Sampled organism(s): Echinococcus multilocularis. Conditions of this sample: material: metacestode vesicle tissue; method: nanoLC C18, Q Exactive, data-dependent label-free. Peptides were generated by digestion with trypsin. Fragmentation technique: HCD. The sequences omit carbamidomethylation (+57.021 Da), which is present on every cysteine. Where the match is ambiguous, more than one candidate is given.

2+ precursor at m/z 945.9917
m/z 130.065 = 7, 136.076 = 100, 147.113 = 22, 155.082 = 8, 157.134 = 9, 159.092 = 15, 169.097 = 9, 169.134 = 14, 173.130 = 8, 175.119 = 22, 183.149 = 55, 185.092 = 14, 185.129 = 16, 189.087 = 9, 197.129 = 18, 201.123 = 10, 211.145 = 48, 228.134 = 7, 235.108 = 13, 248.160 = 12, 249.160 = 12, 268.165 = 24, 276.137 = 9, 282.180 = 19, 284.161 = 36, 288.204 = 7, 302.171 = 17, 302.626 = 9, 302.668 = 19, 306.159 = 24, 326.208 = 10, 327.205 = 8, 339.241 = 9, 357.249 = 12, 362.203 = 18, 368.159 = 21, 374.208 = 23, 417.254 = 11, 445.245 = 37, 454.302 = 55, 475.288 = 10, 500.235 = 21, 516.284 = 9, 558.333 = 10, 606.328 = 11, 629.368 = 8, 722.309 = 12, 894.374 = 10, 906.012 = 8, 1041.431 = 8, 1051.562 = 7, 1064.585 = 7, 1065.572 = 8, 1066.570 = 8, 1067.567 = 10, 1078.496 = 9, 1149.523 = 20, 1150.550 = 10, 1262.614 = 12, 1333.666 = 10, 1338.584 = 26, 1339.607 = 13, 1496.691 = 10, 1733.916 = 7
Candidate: IAPIYAIADNGWMINTK
Confidence: secure
Mods: none
Elemental formula: C87H135N21O24S
Theoretical neutral mass: 1889.9710 Da
Precursor error: -1.1 ppm
Neutral mass: 1889.969 Da
Stretches of unproven order: I1-A2, D9-W12
Annotation: 136.076 is Imm-Y, 147.113 is y1, 157.134 is a2, 159.092 is Imm-W, 185.129 is b2, 248.160 is y2, 282.180 is b3, 362.203 is y3, 374.208 is int. PIY, 445.245 is int. APIY, 475.288 is y4, 558.333 is b5, 606.328 is y5, 629.368 is b6, 1078.496 is y9, 1149.523 is y10, 1262.614 is y11, 1333.666 is y12, 1496.691 is y13